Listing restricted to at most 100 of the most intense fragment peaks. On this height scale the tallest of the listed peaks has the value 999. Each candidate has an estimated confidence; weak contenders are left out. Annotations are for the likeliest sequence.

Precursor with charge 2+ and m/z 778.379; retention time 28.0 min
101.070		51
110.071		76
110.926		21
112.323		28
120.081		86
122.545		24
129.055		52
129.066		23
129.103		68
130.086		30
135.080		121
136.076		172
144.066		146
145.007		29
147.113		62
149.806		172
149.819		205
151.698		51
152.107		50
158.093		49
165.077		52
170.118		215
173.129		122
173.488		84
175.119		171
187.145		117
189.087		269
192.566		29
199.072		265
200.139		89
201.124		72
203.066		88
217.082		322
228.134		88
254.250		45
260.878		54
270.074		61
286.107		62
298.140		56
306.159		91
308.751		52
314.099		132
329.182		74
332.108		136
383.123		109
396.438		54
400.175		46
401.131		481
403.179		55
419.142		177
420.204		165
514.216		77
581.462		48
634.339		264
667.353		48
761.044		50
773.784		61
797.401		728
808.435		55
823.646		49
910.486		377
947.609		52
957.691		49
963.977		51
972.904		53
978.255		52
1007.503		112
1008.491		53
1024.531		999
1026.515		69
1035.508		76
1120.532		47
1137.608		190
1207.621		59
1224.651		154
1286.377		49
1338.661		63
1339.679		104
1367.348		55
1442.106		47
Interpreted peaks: {"y1": 175.119, "y2": 306.159, "y3": 420.204, "y4": 634.339, "y5": 797.401, "y6": 910.486, "y7": 1024.531, "y8": 1137.608, "y9": 1224.651, "y10": 1339.679, "b2": 217.082, "b3": 332.108, "b4": 419.142, "y1-NH3": 158.093, "y3-NH3": 403.179, "y7-NH3": 1007.503, "y9-NH3": 1207.621, "b2-H2O": 199.072, "b3-H2O": 314.099, "b4-H2O": 401.131, "b5-H2O": 514.216, "a2": 189.087, "internal-SI-CO": 173.129, "internal-IN-CO": 200.139, "internal-SI": 201.124, "internal-DS": 203.066, "internal-IN": 228.134, "internal-K(+86.04)N": 329.182, "immonium Y": 136.076}
Top hit: DTDSINLYK(+86.04)NMR (confidence 0.90)
Modifications: hydroxyisobutyrylation on K9 | Chemical formula: C65H106N18O24S | Matched intensity: 64% | Bond coverage: 10 of 11 | Protein: Exportin-1 (Xpo1, Q6P5F9) | Protein positions: 447-458 | Neutral mass: 1554.743 Da | Residues the ladder does not order: D1-T2

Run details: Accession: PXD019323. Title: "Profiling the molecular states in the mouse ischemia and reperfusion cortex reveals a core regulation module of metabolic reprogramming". Source organism: Mus musculus. The proteins were cleaved with trypsin. The spectra come from Q Exactive Plus, and fragmentation was by HCD.